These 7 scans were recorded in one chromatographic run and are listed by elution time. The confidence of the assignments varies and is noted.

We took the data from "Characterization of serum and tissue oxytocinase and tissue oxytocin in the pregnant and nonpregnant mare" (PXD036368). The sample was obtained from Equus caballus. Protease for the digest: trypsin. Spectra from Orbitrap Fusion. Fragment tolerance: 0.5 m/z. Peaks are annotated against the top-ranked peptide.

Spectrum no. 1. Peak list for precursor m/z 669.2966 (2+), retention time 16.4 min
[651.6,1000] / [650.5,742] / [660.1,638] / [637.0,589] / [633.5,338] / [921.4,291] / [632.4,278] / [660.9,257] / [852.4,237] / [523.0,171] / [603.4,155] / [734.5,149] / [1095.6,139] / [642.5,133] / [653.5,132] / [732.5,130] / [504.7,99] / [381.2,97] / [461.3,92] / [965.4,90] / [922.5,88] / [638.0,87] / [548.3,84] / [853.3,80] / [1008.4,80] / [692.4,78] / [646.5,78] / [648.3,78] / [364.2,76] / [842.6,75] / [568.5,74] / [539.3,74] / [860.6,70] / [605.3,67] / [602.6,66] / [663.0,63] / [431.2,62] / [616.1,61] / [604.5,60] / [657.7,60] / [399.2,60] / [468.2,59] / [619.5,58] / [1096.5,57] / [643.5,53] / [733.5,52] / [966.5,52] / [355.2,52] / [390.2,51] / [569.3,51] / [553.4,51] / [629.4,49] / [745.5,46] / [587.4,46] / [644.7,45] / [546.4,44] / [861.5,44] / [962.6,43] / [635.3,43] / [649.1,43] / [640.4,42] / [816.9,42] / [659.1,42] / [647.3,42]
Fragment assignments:
  390.2 y3
  921.4 y8
  461.3 y8^2+
  1008.4 y9
  504.7 y9^2+
  1095.6 y10
  548.3 y10^2+
  629.4 b6
  692.4 y6-NH3
  399.2 b4-H2O
  660.1 precursor-H2O^2+
  922.5 y8 isotope
  1096.5 y10 isotope
Sequence: EISSPDDGFENK
Match confidence: 80%

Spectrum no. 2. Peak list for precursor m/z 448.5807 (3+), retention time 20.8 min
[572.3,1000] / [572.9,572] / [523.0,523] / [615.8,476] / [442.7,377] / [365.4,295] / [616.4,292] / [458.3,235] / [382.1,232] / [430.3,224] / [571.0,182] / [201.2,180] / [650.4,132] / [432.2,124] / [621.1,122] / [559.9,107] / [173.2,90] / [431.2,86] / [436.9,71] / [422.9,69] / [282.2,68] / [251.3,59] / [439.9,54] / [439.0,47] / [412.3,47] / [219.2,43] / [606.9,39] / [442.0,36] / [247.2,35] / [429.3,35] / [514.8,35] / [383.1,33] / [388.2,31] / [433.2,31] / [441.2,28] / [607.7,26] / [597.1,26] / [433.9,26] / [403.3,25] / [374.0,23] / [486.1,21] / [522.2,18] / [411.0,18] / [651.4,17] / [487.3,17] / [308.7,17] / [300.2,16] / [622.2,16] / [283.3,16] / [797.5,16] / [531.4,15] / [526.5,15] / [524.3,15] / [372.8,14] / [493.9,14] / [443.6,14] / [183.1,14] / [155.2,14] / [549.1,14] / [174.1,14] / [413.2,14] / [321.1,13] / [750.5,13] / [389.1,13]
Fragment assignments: none made
Sequence: unknown

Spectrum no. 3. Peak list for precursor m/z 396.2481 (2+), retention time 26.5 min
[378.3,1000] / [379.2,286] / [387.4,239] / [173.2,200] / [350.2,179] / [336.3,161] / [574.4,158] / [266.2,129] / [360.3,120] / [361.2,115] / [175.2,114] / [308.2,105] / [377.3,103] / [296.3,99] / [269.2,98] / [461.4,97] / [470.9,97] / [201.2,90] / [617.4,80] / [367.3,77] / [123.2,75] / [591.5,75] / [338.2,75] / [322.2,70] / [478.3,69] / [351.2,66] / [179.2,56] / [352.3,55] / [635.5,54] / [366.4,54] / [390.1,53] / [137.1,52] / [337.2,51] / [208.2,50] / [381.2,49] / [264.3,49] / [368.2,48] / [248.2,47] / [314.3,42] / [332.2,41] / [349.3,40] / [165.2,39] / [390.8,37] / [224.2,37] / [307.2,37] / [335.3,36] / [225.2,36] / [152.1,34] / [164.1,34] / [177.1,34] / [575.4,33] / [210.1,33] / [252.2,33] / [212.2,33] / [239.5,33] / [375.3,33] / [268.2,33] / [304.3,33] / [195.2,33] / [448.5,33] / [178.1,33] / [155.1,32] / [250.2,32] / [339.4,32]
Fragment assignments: none made
Sequence: unidentified

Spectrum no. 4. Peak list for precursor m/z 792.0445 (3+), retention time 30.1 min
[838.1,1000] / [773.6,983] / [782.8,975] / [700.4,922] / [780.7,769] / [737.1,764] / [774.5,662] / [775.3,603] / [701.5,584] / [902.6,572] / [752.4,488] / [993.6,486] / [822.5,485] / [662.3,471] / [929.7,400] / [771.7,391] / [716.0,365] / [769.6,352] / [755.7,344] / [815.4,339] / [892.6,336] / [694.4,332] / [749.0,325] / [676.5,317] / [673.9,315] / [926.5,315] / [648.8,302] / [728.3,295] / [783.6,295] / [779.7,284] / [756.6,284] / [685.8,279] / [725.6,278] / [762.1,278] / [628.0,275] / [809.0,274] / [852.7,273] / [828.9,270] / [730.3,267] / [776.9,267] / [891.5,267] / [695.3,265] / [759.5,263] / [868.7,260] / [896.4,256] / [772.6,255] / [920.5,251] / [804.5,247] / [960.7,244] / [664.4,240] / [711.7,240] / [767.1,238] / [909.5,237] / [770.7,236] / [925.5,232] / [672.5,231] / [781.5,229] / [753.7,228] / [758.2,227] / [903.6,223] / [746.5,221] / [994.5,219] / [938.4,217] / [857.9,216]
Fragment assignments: none made
Sequence: unassigned

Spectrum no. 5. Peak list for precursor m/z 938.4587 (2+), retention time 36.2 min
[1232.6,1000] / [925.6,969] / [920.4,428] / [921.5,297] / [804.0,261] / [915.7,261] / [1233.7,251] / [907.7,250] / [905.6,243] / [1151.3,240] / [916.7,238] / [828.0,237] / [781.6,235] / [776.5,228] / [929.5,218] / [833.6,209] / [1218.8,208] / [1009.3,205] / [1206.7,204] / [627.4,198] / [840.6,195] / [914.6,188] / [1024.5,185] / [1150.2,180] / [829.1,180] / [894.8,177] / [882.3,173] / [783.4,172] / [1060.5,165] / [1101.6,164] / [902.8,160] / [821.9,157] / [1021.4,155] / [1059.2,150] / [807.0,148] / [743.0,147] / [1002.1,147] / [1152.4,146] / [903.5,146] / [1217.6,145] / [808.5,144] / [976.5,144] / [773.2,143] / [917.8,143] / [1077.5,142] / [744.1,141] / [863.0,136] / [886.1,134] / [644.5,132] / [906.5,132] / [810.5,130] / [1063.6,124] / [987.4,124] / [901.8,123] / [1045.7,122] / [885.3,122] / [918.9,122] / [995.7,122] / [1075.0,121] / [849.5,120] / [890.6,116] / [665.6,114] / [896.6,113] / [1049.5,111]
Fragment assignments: none made
Sequence: unknown

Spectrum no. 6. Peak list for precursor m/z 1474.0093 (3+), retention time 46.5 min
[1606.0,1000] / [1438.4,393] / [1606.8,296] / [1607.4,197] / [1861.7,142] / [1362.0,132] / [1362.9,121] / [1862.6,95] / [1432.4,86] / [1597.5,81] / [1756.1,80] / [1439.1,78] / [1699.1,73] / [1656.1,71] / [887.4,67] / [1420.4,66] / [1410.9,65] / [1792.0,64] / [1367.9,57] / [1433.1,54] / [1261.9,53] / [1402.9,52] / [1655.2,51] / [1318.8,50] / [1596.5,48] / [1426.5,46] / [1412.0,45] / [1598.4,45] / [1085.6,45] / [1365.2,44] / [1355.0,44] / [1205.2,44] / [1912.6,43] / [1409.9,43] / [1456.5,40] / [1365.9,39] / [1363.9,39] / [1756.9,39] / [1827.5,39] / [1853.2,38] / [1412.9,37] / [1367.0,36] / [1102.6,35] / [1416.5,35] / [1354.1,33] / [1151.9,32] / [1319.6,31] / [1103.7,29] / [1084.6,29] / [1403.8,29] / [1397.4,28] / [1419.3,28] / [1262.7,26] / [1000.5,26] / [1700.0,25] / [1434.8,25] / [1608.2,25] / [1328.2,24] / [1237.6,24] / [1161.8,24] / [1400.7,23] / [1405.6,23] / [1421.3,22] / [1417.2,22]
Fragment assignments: none made
Sequence: not identified

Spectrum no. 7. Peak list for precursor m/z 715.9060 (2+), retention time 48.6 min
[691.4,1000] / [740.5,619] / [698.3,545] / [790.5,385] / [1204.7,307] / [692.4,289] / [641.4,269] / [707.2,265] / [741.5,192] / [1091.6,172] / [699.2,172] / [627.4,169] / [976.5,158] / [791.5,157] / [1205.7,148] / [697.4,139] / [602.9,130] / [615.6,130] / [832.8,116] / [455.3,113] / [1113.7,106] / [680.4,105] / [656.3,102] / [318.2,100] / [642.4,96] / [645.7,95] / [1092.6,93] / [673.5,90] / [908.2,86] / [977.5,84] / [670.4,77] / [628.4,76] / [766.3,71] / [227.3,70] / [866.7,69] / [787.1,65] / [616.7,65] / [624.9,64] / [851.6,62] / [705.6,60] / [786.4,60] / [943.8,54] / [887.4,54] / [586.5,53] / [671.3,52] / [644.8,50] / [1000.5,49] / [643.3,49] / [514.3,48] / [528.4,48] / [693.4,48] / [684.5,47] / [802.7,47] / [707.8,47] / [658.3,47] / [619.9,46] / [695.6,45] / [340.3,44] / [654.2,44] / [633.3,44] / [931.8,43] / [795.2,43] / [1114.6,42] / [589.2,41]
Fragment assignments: none made
Sequence: unidentified